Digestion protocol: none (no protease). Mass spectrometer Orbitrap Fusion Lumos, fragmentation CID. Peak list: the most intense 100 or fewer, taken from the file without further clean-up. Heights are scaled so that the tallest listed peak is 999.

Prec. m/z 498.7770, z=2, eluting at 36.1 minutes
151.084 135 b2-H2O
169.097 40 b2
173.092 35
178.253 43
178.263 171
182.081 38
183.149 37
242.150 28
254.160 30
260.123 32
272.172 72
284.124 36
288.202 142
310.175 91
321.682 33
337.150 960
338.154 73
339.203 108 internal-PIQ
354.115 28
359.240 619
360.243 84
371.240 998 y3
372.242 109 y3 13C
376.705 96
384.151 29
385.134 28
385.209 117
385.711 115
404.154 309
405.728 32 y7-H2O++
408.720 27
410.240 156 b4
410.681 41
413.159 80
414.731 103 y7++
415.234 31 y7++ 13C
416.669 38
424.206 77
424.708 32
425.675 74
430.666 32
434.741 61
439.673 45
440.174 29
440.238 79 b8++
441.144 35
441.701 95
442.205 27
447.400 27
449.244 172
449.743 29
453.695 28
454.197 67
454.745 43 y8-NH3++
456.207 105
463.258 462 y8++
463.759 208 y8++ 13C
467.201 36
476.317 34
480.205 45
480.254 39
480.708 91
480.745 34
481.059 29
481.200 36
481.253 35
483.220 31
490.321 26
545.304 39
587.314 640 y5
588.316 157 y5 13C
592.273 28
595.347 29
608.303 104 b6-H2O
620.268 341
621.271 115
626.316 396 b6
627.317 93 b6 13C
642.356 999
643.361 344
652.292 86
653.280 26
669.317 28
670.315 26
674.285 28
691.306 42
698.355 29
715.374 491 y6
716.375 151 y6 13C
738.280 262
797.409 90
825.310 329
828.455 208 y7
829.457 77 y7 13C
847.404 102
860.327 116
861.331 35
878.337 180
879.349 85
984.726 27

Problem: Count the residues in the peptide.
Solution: The peptide has 9 residues.

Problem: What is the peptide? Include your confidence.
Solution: {"APIQSEPRV": "high"}

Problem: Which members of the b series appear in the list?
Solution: b2, b4, b6 and b8.

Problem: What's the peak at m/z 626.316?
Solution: m/z 626.316, ion b6, the first 6 residues (APIQSE), charge 1+.

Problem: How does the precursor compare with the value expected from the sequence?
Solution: The theoretical value, m/z 498.7773, yields a relative error of -0.5 ppm.

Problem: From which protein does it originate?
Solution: Large proline-rich protein BAG6 (BAG6, P46379), residues 156 to 164.